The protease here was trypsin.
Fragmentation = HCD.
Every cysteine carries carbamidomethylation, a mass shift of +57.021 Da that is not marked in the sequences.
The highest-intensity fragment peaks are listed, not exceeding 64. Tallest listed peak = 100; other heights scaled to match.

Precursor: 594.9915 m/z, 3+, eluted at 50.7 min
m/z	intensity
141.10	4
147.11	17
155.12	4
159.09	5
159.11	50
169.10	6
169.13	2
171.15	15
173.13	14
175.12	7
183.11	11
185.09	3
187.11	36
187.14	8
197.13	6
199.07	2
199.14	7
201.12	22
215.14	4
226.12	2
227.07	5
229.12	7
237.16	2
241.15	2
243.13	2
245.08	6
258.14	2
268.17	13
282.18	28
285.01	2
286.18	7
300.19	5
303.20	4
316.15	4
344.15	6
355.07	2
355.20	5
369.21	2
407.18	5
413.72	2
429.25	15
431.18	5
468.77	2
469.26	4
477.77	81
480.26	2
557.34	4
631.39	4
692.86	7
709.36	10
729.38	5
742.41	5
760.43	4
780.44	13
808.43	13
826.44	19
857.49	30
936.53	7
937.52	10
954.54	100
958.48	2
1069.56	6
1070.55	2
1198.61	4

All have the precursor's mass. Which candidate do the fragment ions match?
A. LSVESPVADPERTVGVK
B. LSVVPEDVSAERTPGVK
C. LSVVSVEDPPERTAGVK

C fits best. How many b and y ions match? 5 for A, 8 for B and 13 for C.

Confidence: very strong
Peak assignments: 954.54 (y9), 477.77 (y9(2+)), 159.11 (internal SV-CO), 187.11 (internal SV), 857.49 (y8), 282.18 (b3-H2O), 201.12 (b2), 826.44 (y16-H2O(2+)), 147.11 (y1), 171.15 (internal VV-CO), 429.25 (y8(2+)), 173.13 (a2), 183.11 (b2-H2O), 937.52 (y9-NH3), 286.18 (y3-NH3), 936.53 (y9-H2O), 692.86 (y13(2+)), 199.14 (internal VV), 229.12 (internal VE), 169.10 (internal SV-H2O), 1069.56 (y10), 245.08 (internal ED), 344.15 (internal VED), 227.07 (internal ED-H2O), 300.19 (b3), 431.18 (internal SVED), 631.39 (y6), 1198.61 (y11), 469.26 (y9-NH3(2+)), 316.15 (internal SVE), 303.20 (y3), 760.43 (y7), 468.77 (y9-H2O(2+)), 480.26 (internal PPER)